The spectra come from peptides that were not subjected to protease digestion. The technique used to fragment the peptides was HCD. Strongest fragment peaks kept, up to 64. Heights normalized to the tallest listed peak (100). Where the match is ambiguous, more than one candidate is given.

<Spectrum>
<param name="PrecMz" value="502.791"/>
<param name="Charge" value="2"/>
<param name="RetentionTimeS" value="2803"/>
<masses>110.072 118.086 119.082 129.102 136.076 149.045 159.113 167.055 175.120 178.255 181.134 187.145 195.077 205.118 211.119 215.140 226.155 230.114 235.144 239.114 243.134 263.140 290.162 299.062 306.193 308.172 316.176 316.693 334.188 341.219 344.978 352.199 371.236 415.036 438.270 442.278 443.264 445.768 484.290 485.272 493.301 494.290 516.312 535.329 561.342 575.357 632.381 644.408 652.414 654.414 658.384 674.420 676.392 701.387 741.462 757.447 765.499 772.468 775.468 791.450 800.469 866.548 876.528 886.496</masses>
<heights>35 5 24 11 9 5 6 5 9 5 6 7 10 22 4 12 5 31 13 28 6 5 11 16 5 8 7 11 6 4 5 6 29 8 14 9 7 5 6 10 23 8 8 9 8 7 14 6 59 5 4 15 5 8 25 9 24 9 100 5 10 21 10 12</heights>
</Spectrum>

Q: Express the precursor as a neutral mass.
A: The calculation (m/z − 1.00728) × 2 returns 1003.567 Da.

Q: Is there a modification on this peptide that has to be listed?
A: No, nothing to report.

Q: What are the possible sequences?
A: TQTIRTVSV
Reliability: 99%

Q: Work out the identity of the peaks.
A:
m/z 775.47: y7
m/z 230.11: b2
m/z 205.12: y2
m/z 674.42: y6
m/z 886.50: y8-NH3
m/z 800.47: b7
m/z 772.47: a7
m/z 443.26: y8-H2O^2
m/z 118.09: y1

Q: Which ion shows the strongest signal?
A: For m/z 775.468, the assignment is y7: the last 7 residues (TIRTVSV), charge 1+.

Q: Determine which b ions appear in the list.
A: b2 and b7.